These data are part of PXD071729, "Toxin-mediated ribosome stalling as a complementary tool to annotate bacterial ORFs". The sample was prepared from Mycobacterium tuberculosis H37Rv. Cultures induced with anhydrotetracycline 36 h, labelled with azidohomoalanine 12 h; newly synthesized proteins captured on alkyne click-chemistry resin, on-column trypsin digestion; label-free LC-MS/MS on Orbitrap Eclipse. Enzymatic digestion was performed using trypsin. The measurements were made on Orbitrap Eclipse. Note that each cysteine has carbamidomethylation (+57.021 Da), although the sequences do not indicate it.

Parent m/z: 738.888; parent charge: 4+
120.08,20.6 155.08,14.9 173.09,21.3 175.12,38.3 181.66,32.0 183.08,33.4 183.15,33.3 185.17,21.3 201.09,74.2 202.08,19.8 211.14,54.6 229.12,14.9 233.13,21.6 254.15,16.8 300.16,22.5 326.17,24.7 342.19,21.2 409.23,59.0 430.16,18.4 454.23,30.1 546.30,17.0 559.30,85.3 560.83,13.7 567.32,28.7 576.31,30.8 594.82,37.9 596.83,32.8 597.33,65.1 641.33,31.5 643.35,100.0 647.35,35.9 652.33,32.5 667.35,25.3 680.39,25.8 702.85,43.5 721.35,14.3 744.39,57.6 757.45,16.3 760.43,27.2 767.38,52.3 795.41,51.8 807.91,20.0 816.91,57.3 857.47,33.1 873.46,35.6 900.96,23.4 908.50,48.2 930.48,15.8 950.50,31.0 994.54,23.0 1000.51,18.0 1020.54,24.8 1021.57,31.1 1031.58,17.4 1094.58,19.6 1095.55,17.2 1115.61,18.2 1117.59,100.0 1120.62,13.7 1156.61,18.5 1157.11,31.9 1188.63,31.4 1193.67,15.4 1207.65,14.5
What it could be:
#1 EAVPLMPVEQLLVETDAPYLTPHPHR (99%)
Modifications: none
Chemical formula: C134H210N34O39S
Calculated monoisotopic mass: 2951.5215 Da
Matched intensity: 63%
Backbone bonds with an ion: 17 of 25
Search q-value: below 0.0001
Taxon: Mycobacterium tuberculosis
Order not shown by the fragments: E1-A2, P4-M6, P7-L11, P24-H25
Assignments:
173.09: a2
175.12: y1
183.08: b2-H2O
183.15: internal PL-CO
201.09: b2
211.14: internal PL
229.12: internal VE
300.16: b3
326.17: internal PVE
342.19: internal PLM
409.23: y3
454.23: internal PVEQ
546.30: y4
559.30: y9^2
567.32: internal PVEQL
594.82: y10^2
641.33: b6
643.35: y5
652.33: y11^2
667.35: internal PLMPVE
702.85: y12^2
744.39: y6
767.38: y13^2
807.91: y14-H2O^2
816.91: y14^2
857.47: y7
873.46: y15^2
1020.54: y8
1117.59: y9
1156.61: y20^2
1157.11: y20^2+i
1188.63: y10
1207.65: b11
Likely co-fragmented peptide: SSVLDQEQLWGTLLASAAATR [z=3] - y6 576.31, y7 647.35, y8 760.43, y11 1031.58